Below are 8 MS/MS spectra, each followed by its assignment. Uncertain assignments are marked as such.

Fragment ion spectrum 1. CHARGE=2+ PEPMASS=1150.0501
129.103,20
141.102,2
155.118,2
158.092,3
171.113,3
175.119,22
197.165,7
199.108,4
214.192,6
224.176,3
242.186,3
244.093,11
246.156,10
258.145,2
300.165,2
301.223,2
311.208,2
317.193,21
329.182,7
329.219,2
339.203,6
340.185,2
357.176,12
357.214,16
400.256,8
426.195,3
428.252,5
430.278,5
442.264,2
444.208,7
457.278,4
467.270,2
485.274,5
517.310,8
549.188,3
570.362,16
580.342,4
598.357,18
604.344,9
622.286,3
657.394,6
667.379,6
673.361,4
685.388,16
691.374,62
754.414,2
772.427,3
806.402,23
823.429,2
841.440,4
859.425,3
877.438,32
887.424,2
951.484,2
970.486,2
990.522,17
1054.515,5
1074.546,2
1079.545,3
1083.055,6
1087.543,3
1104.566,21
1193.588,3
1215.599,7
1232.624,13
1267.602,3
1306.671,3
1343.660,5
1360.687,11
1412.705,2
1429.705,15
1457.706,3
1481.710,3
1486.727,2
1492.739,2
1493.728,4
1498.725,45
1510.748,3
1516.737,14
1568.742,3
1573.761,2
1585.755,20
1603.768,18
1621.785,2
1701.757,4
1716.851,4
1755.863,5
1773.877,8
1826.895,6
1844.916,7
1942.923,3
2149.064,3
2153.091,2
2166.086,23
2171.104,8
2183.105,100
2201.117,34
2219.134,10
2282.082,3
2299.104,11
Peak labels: 175.119 y1+ +R, 246.156 y2+ +A, 317.193 y3+ +A, 430.278 y4+ +I, 517.310 y5+ +S, 604.344 y6+ +S, 691.374 y7+ +S, 806.402 y8+ +D, 877.438 y9+ +A, 990.522 y10+ +L, 1104.566 y11+ +N, 1232.624 y12+ +Q, 1360.687 y13+ +Q, 1701.757 y16+ +SSS[+79.9663], 242.186 b2+ +KI, 357.214 b3+ +D, 428.252 b4+ +A, 485.274 b5+ +G, 598.357 b6+ +L, 685.388 b7+ +S, 772.427 b8+ +S, 158.092 y1-NH3+, 300.165 y3-NH3+, 673.361 y7-H2O+, 859.425 y9-H2O+, 1087.543 y11-NH3+, 1215.599 y12-NH3+, 1343.660 y13-NH3+, 1429.705 y14-H3PO4+, 1516.737 y15-H3PO4+, 1603.768 y16-H3PO4+, 1716.851 y17-H3PO4+, 1773.877 y18-H3PO4+, 1844.916 y19-H3PO4+, 224.176 b2-H2O+, 339.203 b3-H2O+, 340.185 b3-NH3+, 580.342 b6-H2O+, 667.379 b7-H2O+, 754.414 b8-H2O+, 841.440 b9-H3PO4+, 1510.748 b15-H3PO4+, 214.192 a2+, 329.219 a3+, 400.256 a4+, 457.278 a5+, 570.362 a6+, 657.394 a7+, 2299.104 prec+, 171.113 int(GL), 244.093 int(DAG), 258.145 int(GLS), 329.182 int(AGLS), 357.176 int(IDAG)
Peptide call: KIDAGLSSS[+79.9663]QQNLADSSSIAAR (confidence 98%)

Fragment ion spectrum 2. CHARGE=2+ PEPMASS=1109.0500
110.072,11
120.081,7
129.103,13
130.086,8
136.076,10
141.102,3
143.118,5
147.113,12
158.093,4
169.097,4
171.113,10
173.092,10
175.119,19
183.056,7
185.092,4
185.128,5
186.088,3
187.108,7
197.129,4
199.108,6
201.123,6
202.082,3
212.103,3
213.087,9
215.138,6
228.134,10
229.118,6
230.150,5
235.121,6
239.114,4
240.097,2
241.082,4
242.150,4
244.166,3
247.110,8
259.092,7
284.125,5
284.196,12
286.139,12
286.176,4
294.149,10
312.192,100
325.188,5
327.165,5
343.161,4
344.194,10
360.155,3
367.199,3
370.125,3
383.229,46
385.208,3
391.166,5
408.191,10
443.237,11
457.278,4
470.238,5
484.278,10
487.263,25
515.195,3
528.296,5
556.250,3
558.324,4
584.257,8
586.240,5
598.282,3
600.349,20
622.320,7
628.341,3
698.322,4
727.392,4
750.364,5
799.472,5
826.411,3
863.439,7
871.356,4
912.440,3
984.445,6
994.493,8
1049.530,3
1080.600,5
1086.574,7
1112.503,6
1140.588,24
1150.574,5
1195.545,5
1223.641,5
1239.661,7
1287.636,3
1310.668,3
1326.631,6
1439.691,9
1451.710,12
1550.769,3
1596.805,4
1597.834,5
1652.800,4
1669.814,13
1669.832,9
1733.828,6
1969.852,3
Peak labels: 147.113 y1+ +K, 294.149 y2+ +M[+15.9949], 408.191 y3+ +N, 622.320 y5+ +TL, 1049.530 y9+, 1150.574 y10+ +T, 1287.636 y11+ +H, 1733.828 y15+, 199.108 b2+ +[+27.9949]-GI, 312.192 b3+ +L, 383.229 b4+ +A, 484.278 b5+ +T, 129.103 y1-H2O+, 130.086 y1-NH3+, 230.150 y2-CH4SO+, 344.194 y3-CH4SO+, 391.166 y3-NH3+, 457.278 y4-CH4SO+, 558.324 y5-CH4SO+, 799.472 y7-CH4SO+, 1086.574 y10-CH4SO+, 1223.641 y11-CH4SO+, 1310.668 y12-CH4SO+, 1669.814 y15-CH4SO+, 912.440 b9-H2O+, 171.113 a2+, 284.196 a3+, 286.176 int(LAT), 360.155 int(PDF), 110.072 imm. H, 120.081 imm. F
Peptide call: [+27.9949]-GILATPDFSHTGELQTLNM[+15.9949]K (confidence 90%)
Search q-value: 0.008

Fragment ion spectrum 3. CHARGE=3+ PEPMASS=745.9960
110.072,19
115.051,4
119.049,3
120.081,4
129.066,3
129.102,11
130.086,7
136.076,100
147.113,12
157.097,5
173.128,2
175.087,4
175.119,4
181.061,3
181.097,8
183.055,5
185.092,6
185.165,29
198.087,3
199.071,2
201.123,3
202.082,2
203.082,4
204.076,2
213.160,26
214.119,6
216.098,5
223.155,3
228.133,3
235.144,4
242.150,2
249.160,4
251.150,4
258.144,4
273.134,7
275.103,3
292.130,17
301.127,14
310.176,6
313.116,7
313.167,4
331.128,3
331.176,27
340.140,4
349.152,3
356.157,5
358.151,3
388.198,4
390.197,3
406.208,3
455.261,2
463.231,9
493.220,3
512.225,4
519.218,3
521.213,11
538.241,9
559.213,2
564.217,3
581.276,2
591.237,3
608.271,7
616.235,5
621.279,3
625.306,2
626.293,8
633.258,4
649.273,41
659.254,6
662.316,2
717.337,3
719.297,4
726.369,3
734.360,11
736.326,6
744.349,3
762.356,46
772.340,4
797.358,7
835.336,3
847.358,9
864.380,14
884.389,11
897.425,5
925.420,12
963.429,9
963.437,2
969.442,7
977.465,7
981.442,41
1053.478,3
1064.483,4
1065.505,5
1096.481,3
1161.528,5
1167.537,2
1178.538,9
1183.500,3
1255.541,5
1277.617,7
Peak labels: 147.113 y1+ +K, 406.208 y3+ +GW[+15.9949], 463.231 y4+ +G, 626.293 y5+ +Y, 797.358 y7+ +GN, 884.389 y8+ +S, 981.442 y9+ +P, 1183.500 y11+ +SD, 301.127 b2+ +HY, 358.151 b3+ +G, 521.213 b4+ +Y, 649.273 b5+ +Q, 762.356 b6+ +L, 925.420 b7+ +Y, 1053.478 b8+ +Q, 1255.541 b10+ +SD, 129.102 y1-H2O+, 130.086 y1-NH3+, 331.176 y2-H2O+, 388.198 y3-H2O+, 963.429 y9-H2O+, 340.140 b3-H2O+, 744.349 b6-H2O+, 273.134 a2+, 493.220 a4+, 621.279 a5+, 734.360 a6+, 897.425 a7+, 115.051 int(GG), 157.097 int(PS-CO), 185.092 int(PS), 198.087 int(QS-H2O), 216.098 int(QS), 242.150 int(QL), 292.130 int(YQ), 349.152 int(GYQ), 356.157 int(PSGN), 519.218 int(PSGNY), 110.072 imm. H, 136.076 imm. Y
Peptide call: HYGYQLYQSDPSGNYGGW[+15.9949]K (confidence 75%) / other (confidence 25%)

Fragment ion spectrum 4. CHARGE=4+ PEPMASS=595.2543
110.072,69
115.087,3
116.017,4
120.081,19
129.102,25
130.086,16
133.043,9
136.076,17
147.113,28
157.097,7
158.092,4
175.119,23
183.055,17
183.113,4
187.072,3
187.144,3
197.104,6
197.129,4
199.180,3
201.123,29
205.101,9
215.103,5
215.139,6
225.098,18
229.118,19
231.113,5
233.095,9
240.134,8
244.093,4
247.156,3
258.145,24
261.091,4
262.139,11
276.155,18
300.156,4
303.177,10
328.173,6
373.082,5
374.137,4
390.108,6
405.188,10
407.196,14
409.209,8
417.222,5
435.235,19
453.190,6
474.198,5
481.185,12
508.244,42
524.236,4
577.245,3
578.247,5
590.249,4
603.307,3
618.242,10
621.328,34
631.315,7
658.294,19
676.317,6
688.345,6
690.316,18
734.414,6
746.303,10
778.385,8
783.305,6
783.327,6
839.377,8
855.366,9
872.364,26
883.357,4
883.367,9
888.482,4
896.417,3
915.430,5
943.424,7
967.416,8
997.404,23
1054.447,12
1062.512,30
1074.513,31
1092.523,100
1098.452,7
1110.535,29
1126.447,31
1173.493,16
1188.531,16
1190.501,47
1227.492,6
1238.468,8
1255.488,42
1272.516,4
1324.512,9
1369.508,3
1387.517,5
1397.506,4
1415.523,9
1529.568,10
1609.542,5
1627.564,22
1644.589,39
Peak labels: 147.113 y1+ +K, 276.155 y2+ +E, 407.196 y3+ +M, 508.244 y4+ +T, 621.328 y5+ +I, 734.414 y6+ +L, 481.185 b4+, 618.242 b5+ +H, 746.303 b6+ +Q, 883.367 b7+ +H, 997.404 b8+ +N, 1126.447 b9+ +E, 1255.488 b10+ +E, 1415.523 b11+ +C[+57.0215], 1529.568 b12+ +N, 1644.589 b13+ +D, 129.102 y1-H2O+, 130.086 y1-NH3+, 258.145 y2-H2O+, 872.364 y14-NH3++, 1238.468 b10-NH3+, 1397.506 b11-H2O+, 1627.564 b13-NH3+, 116.017 a1+, 453.190 a4+, 590.249 a5+, 855.366 a7+, 1098.452 a9+, 1227.492 a10+, 1387.517 a11+, 390.108 int(C[+57.0215]ND), 110.072 imm. H, 133.043 imm. C(cam)
Peptide call: C[+39.9949]TVHHQHNEEC[+57.0215]NDLITMEK (confidence 70%) / other (confidence 30%)

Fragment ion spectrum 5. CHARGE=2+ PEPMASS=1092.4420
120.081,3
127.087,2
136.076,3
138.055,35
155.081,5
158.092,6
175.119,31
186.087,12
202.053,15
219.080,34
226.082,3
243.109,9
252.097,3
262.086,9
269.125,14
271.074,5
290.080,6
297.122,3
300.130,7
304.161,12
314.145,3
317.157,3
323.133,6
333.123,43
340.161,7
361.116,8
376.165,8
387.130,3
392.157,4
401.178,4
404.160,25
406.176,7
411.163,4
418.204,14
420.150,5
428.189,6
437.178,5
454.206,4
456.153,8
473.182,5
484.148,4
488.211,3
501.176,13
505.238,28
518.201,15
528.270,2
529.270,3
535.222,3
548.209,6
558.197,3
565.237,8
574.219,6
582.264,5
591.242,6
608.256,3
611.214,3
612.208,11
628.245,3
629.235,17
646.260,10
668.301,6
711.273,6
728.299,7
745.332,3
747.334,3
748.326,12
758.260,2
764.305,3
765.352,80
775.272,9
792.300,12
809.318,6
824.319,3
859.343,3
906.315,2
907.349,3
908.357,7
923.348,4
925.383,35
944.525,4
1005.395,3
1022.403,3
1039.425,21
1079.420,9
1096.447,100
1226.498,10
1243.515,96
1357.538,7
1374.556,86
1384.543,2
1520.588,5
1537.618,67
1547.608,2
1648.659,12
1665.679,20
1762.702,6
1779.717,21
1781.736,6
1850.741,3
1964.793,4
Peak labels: 175.119 y1+ +R, 304.161 y2+ +E, 418.204 y3+ +N, 505.238 y4+ +S, 668.301 y5+ +Y, 765.352 y6+ +P, 925.383 y7+ +C[+57.0215], 1039.425 y8+ +N, 1096.447 y9+ +G, 1243.515 y10+ +F, 1374.556 y11+ +M, 1537.618 y12+ +Y, 1665.679 y13+ +Q, 1779.717 y14+ +N, 1850.741 y15+ +A, 1964.793 y16+ +N, 219.080 b2+ +AM[+15.9949], 333.123 b3+ +N, 404.160 b4+ +A, 518.201 b5+ +N, 646.260 b6+ +Q, 809.318 b7+ +Y, 158.092 y1-NH3+, 401.178 y3-NH3+, 488.211 y4-NH3+, 747.334 y6-H2O+, 748.326 y6-NH3+, 908.357 y7-NH3+, 1022.403 y8-NH3+, 1079.420 y9-NH3+, 1226.498 y10-NH3+, 1357.538 y11-NH3+, 1520.588 y12-NH3+, 1648.659 y13-NH3+, 1762.702 y14-NH3+, 155.081 b2-CH4SO+, 269.125 b3-CH4SO+, 340.161 b4-CH4SO+, 387.130 b4-NH3+, 454.206 b5-CH4SO+, 501.176 b5-NH3+, 582.264 b6-CH4SO+, 628.245 b6-H2O+, 629.235 b6-NH3+, 792.300 b7-NH3+, 376.165 a4+, 186.087 int(NA), 243.109 int(NQ), 262.086 int(M[+15.9949]N), 300.130 int(NAN), 314.145 int(ANQ), 428.189 int(NANQ), 591.242 int(PYSNE), 120.081 imm. F, 136.076 imm. Y
Peptide call: AM[+15.9949]NANQYMFGNC[+57.0215]PYSNER selected as M+1 (confidence 99%)
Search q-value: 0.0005

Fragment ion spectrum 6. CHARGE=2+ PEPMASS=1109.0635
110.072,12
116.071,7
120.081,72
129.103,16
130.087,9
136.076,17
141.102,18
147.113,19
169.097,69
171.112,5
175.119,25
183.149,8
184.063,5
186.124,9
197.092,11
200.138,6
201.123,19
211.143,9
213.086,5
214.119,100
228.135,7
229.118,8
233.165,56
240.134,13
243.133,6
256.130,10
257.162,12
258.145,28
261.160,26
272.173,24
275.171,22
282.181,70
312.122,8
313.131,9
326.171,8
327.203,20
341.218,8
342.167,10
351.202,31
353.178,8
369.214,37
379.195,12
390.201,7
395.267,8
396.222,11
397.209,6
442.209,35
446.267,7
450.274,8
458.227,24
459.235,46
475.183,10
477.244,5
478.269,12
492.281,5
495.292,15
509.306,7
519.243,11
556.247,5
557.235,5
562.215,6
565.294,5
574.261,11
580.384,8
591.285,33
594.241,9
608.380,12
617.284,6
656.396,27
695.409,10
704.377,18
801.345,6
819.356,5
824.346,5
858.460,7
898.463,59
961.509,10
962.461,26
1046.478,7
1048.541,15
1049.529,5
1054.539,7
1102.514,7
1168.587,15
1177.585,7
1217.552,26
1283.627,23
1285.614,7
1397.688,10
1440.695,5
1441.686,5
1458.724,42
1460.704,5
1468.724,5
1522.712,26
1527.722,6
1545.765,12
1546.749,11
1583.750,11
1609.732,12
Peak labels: 147.113 y1+ +K, 275.171 y2+ +Q, 477.244 y3+ +W[+15.9949], 591.285 y4+ +N, 704.377 y5+ +I, 961.509 y8+ +GSI, 1048.541 y9+ +S, 1177.585 y10+ +E, 1522.712 y13+ +PTM[+15.9949], 214.119 b2+ +VN, 327.203 b3+ +L, 495.292 b5+ +PA, 608.380 b6+ +L, 695.409 b7+ +S, 129.103 y1-H2O+, 130.087 y1-NH3+, 257.162 y2-H2O+, 258.145 y2-NH3+, 459.235 y3-H2O+, 574.261 y4-NH3+, 1458.724 y13-CH4SO+, 197.092 b2-NH3+, 478.269 b5-NH3+, 186.124 a2+, 580.384 a6+, 282.181 int(LPA), 341.218 int(IIN), 369.214 int(PALS), 395.267 int(LPAL), 396.222 int(NLPA), 475.183 int(PTM[+15.9949]E), 562.215 int(PTM[+15.9949]ES)
Peptide call: VNLPALSPTM[+15.9949]ESGSIINW[+15.9949]QK (confidence 90%)
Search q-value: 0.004

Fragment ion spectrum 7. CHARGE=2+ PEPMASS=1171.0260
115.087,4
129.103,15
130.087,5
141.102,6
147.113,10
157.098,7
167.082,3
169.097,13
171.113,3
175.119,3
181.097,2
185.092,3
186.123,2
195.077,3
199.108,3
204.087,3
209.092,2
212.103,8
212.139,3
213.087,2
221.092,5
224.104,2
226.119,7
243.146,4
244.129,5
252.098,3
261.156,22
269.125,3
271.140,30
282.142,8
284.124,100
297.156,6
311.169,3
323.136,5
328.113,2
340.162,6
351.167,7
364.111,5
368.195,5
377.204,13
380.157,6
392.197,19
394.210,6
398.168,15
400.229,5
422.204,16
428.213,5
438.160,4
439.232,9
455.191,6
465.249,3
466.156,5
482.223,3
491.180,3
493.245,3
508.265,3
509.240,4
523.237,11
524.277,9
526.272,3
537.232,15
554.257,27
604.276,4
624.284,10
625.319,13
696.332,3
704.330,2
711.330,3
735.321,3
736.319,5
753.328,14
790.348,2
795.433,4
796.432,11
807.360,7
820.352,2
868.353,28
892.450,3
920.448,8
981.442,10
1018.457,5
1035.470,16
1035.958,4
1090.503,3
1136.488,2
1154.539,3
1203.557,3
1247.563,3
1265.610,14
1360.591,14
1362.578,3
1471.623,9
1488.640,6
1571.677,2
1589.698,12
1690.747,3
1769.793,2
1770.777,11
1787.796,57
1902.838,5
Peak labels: 147.113 y1+ +K, 261.156 y2+ +N, 392.197 y3+ +M, 523.237 y4+ +M, 624.284 y5+ +T, 753.328 y6+ +E, 868.353 y7+ +D, 981.442 y8+ +I, 1488.640 y13+, 1589.698 y14+ +T, 1690.747 y15+ +T, 1787.796 y16+ +P, 1902.838 y17+ +D, 1035.958 y19++ +PA, 157.098 b2+ +VG, 271.140 b3+ +N, 368.195 b4+ +P, 439.232 b5+ +A, 554.257 b6+ +D, 130.087 y1-NH3+, 244.129 y2-NH3+, 1471.623 y13-NH3+, 736.319 y13-NH3++, 1769.793 y16-H2O+, 1770.777 y16-NH3+, 351.167 b4-NH3+, 422.204 b5-NH3+, 537.232 b6-NH3+, 129.103 a2+, 243.146 a3+, 141.102 int(PA-CO), 169.097 int(PA), 171.113 int(PT-CO), 181.097 int(PT-H2O), 185.092 int(DP-CO), 199.108 int(PT), 212.103 int(NP), 213.087 int(DP), 226.119 int(PQ), 252.098 int(N[-17.0265]GP), 269.125 int(GNP), 284.124 int(PAD), 340.162 int(GNPA), 380.157 int(QN[-17.0265]GP), 398.168 int(NPAD), 428.213 int(PTTQ), 482.223 int(PADPT)
Peptide call: VGNPADPTTQN[-17.0265]GPQIDETMMNK (confidence 50%) / VGNPADPTTQNGPQ[-17.0265]IDETMMNK (confidence 20%) / other (confidence 30%)

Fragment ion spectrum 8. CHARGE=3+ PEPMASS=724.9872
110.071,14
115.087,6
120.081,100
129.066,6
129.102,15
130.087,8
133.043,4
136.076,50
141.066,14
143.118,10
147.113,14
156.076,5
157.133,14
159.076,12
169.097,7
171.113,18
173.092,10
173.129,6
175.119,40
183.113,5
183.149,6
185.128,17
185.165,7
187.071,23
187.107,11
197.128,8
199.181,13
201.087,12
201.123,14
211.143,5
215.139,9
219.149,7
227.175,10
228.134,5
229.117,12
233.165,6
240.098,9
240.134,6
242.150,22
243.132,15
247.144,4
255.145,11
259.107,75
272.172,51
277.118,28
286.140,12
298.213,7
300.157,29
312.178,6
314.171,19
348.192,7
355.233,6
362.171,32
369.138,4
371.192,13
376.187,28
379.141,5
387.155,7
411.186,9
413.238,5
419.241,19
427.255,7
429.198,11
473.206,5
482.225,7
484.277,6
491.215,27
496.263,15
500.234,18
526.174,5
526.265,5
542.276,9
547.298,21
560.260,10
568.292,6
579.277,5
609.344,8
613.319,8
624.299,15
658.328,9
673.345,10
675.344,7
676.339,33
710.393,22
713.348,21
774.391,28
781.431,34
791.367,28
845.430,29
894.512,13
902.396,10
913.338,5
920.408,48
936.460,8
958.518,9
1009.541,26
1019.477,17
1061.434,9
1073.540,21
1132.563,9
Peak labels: 175.119 y1+ +R, 272.172 y2+ +P, 419.241 y3+ +F, 547.298 y4+ +Q, 676.339 y5+ +E, 791.367 y6+ +D, 920.408 y7+ +E, 1019.477 y8+ +V, 1132.563 y9+ +L, 187.071 b2+ +AD, 286.140 b3+ +V, 526.174 b5+ +SE[+23.9581], 913.338 b8+ +C[+57.0215]VQ, 255.145 y2-NH3+, 658.328 y5-H2O+, 902.396 y7-H2O+, 159.076 a2+, 120.081 imm. F, 133.043 imm. C(cam)
Peptide call: ADVSEC[+57.0215]VQQLVEDEQFPR with an aluminium ion in place of three protons (+23.958 Da); the site is not settled (confidence 90%)

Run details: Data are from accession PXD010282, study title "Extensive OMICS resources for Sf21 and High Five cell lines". Species listed for the study: Spodoptera frugiperda and Trichoplusia ni. Protease for the digest: trypsin. Charge deconvolution was applied to those fragments whose charge was readable.